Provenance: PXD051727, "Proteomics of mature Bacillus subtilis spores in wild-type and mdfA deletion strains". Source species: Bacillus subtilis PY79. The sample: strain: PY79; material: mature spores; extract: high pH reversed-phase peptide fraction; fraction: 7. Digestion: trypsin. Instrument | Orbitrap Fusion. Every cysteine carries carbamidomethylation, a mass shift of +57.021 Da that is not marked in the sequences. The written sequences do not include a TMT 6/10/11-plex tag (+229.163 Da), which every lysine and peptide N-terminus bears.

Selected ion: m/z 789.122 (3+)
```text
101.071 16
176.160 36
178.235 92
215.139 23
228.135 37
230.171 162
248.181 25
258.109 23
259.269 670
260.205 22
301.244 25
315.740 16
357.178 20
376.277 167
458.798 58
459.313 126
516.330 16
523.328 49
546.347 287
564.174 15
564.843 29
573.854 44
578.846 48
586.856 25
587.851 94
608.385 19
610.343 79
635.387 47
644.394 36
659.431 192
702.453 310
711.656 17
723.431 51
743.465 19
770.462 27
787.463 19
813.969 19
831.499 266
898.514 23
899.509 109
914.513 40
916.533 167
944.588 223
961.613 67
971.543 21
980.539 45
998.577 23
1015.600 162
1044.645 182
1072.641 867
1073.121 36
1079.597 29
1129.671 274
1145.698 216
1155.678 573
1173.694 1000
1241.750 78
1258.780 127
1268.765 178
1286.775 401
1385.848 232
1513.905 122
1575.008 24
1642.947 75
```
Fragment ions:
mz,ion
376.28,y1 +K
610.34,y3 +SM[+15.9949]
723.43,y4 +L
980.54,y6 +QE
1079.60,y7 +V
702.45,b2 +KD
831.50,b3 +E
944.59,b4 +L
1072.64,b5 +Q
1173.69,b6 +T
1286.78,b7 +I
1385.85,b8 +V
1513.91,b9 +Q
1642.95,b10 +E
459.31,y2-CH4SO
546.35,y3-CH4SO
659.43,y4-CH4SO
916.53,y6-CH4SO
1015.60,y7-CH4SO
1155.68,b6-H2O
1268.77,b7-H2O
635.39,b7-NH3²⁺
1044.65,a5
1145.70,a6
1258.78,a7
215.14,TI internal
228.14,VQ internal
258.11,QE internal
357.18,VQE internal
101.07,imm. Q
230.17,tag ion
Likeliest peptide: KDELQTIVQELSM[+15.9949]K
P(correct): 99%
Modified residues: oxidation on M13
Elemental formula: C95[13C]12H184N21[15N]3O32S
Monoisotopic mass: 2364.3543 Da
Explained intensity: 75%
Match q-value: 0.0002
From protein: Chaperone protein DnaK (dnaK, P17820)
Taxon: Bacillus subtilis
Stretches of unproven order: K1-D2, S12-M13